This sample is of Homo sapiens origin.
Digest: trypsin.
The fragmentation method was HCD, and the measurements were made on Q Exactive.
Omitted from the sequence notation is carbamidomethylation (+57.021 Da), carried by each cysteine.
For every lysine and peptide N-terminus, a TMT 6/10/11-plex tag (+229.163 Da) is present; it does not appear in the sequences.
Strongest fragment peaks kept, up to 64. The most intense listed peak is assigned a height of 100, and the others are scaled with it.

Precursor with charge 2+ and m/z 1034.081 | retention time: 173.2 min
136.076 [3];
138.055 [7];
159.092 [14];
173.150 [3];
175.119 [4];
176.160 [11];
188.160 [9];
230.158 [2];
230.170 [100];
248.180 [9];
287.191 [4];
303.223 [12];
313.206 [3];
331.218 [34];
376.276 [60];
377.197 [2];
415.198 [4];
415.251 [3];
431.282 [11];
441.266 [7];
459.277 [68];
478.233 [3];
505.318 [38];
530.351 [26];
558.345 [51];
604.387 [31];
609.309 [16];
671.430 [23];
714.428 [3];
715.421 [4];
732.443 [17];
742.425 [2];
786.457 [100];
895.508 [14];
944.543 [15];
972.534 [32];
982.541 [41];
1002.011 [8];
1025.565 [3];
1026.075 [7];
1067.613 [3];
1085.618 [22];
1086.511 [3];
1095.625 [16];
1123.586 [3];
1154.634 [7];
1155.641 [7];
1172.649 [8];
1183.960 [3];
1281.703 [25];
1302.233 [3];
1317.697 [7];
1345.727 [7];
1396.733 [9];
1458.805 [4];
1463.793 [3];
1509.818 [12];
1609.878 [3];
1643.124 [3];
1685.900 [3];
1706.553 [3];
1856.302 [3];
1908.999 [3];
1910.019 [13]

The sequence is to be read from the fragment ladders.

In neutral form, the 2+ precursor at m/z 1034.081 has a mass of 2066.147 Da.

y ions in order from the C-terminus, measured from water plus a proton (19.018):
y1 376.276: +357.258 = K(+229.16)
y2 505.318: +129.042 = E
y3 604.387: +99.069 = V
y4 732.443: +128.056 = Q
y5 895.508: +163.065 = Y
y6 982.541: +87.033 = S
y7 1095.625: +113.084 = L/I
y8 1281.703: +186.078 = W
y9 1396.733: +115.030 = D
y10 1509.818: +113.085 = L/I
Whole peptide (MH+) minus the last y ion: 557.34 = residues not identified by this step

b ions: N-terminus first, starting mass one proton (1.007):
b1 331.218: +330.211 = T with the terminal +229.16
b2 459.277: +128.059 = Q
b3 558.345: +99.068 = V
b4 671.430: +113.085 = L/I
b5 786.457: +115.027 = D
b6 972.534: +186.077 = W
b7 1085.618: +113.084 = L/I
b8 1172.649: +87.031 = S

Match: TQVLDWISYQVEK, calculated mass 2066.145 Da. Caveat: nothing in these steps tells L from I.

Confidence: 0.99
Matched peaks: 376.276 (y1), 505.318 (y2), 604.387 (y3), 732.443 (y4), 895.508 (y5), 982.541 (y6), 1095.625 (y7), 1281.703 (y8), 1396.733 (y9), 1509.818 (y10), 331.218 (b1), 459.277 (b2), 558.345 (b3), 671.430 (b4), 786.457 (b5), 972.534 (b6), 1085.618 (b7), 1172.649 (b8), 714.428 (y4-18), 715.421 (y4-17), 441.266 (b2-18), 1067.613 (b7-18), 1154.634 (b8-18), 1317.697 (b9-18), 303.223 (a1), 431.282 (a2), 530.351 (a3), 944.543 (a6), 1025.565 (precursor-17^2), 415.198 (LDW internal), 478.233 (SYQV internal), 136.076 (immonium Y), 159.092 (immonium W), 230.170 (tag ion), 1026.075 (precursor-17^2+i), 1155.641 (b8-18+i)